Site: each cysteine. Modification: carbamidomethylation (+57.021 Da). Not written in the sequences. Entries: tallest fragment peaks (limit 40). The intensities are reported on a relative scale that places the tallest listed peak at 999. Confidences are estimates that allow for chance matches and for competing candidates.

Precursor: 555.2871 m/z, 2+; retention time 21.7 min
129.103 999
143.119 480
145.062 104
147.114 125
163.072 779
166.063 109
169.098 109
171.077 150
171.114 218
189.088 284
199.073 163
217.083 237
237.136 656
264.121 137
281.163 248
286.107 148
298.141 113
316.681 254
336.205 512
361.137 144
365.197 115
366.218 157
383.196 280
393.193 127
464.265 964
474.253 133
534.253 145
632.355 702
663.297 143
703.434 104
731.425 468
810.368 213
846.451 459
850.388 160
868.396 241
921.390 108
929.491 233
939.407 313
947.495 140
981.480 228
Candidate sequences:
* VHVQPAVDTSG (confidence 99%)
Mods: none
Chemical formula: C47H76N14O17
Calculated mass: 1108.5513 Da
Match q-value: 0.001
Specificity: one end was not made by the enzyme
Ion assignments: int(AV-CO) (143.12), y2-H2O (145.06), y2 (163.07), int(PA) (169.10), int(TS-H2O) (171.08), int(AV) (171.11), int(TS) (189.09), int(DT-H2O) (199.07), int(DT) (217.08), b2 (237.14), y3 (264.12), b5++ (281.16), b6++ (316.68), b3 (336.21), y4-H2O (361.14), int(HVQ) (365.20), b7++ (366.22), int(PAVD) (383.20), b4 (464.27), b9++ (474.25), b6 (632.36), a7 (703.43), b7 (731.43), b8 (846.45), b9-H2O (929.49), b9 (947.50)

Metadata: Conditions of this sample: run type: standard; material: synthetic tryptic peptide pool. For these measurements the instrument was Orbitrap Fusion ETD and fragmentation was done by HCD. Origin: chemical peptide synthesis.